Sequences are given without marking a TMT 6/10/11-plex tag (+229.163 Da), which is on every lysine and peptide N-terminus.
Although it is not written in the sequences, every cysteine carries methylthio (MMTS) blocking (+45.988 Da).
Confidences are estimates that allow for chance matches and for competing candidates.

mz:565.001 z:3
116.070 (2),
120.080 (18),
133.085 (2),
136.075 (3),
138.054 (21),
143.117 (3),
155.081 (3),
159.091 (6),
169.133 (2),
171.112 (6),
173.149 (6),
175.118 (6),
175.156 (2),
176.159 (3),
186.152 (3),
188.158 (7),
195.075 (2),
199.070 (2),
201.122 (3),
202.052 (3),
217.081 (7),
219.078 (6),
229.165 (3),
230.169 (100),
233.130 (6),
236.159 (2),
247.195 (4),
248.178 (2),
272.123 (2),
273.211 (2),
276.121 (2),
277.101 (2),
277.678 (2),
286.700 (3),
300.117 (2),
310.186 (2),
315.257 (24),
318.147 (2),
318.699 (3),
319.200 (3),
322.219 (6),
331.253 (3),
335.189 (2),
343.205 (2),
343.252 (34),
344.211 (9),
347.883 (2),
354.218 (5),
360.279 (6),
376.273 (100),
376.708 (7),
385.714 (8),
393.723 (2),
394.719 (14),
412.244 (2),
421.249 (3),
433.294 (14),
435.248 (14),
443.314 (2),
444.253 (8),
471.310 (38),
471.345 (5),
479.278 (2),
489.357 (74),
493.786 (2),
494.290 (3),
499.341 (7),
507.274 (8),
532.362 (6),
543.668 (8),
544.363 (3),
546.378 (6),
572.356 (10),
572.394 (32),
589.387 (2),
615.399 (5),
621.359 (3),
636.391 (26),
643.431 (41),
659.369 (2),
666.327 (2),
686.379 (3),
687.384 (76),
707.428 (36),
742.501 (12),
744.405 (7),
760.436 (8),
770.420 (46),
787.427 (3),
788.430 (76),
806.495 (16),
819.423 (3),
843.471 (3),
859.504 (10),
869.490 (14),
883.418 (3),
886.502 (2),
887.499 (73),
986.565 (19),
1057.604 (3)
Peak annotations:
376.273 y1 +K
489.357 y2 +L
636.391 y3 +M(ox)
318.699 y3++
707.428 y4 +A
354.218 y4++
806.495 y5 +V
343.252 b1 +I
471.310 b2 +Q
572.356 b3 +T
687.384 b4 +D
788.430 b5 +T
887.499 b6 +V
986.565 b7 +V
1057.604 b8 +A
471.345 y2-H2O
572.394 y3-CH4SO
286.700 y3-CH4SO++
310.186 y3-NH3++
643.431 y4-CH4SO
322.219 y4-CH4SO++
742.501 y5-CH4SO
770.420 b5-H2O
869.490 b6-H2O
315.257 a1
443.314 a2
544.363 a3
760.436 a5
859.504 a6
543.668 precursor-CH4SO+++
143.117 int(VA-CO)
171.112 int(VA)
199.070 int(TD-H2O)
201.122 int(TV)
217.081 int(TD)
219.078 int(AM(ox))
318.147 int(VAM(ox))
230.169 cleaved tag
Putative peptide: IQTDTVVAM(ox)LK, probability 99%
Share of listed intensity explained: 76%
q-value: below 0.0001
Neutral mass: 1691.981 Da
Residues whose order the peaks leave open: none

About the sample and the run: The study's record names Mus musculus and Rattus norvegicus. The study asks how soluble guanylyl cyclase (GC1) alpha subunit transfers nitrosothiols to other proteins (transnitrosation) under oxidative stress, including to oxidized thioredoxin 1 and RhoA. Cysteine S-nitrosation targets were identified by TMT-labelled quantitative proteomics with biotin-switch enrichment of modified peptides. Proteolytic enzyme: trypsin. Mass spectrometer used: Q Exactive HF.